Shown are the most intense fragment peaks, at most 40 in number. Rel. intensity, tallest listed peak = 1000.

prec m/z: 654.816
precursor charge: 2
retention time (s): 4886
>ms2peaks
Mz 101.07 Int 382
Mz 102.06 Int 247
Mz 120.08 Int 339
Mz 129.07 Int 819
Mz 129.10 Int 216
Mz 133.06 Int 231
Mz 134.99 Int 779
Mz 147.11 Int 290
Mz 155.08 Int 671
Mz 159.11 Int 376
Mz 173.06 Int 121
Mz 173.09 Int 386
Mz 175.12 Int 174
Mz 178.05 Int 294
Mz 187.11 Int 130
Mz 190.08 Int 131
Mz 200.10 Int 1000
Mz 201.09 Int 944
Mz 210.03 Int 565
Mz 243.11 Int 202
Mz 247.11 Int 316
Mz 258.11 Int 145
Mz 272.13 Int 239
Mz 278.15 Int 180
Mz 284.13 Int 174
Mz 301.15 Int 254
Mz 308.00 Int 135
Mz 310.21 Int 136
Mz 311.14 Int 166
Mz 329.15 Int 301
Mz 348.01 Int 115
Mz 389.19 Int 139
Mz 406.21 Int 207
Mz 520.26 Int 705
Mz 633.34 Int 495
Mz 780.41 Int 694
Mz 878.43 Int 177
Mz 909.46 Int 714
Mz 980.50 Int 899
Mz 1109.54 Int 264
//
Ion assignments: 147.11 y1; 278.15 y2; 406.21 y3; 520.26 y4; 633.34 y5; 780.41 y6; 909.46 y7; 980.50 y8; 1109.54 y9; 129.07 b2; 200.10 b3; 329.15 b4; 129.10 y1-H2O; 389.19 y3-NH3; 311.14 b4-H2O; 101.07 a2; 301.15 a4; 173.09 internal AE-CO; 201.09 internal AE; 243.11 internal NQ; 272.13 internal AAE; 102.06 immonium E; 120.08 immonium F
Best match: GAAEAEFLNQMK, 99%
Chemical formula: C56H89N15O19S | Theoretical neutral mass: 1307.6180 Da | Intensity explained: 68% | Cleavages seen: 10 of 11 | Precursor neutral mass: 1307.617 Da | Residues whose order the peaks leave open: G1-A2

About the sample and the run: The protein sample was treated with trypsin for digestion. MS instrument: Q Exactive.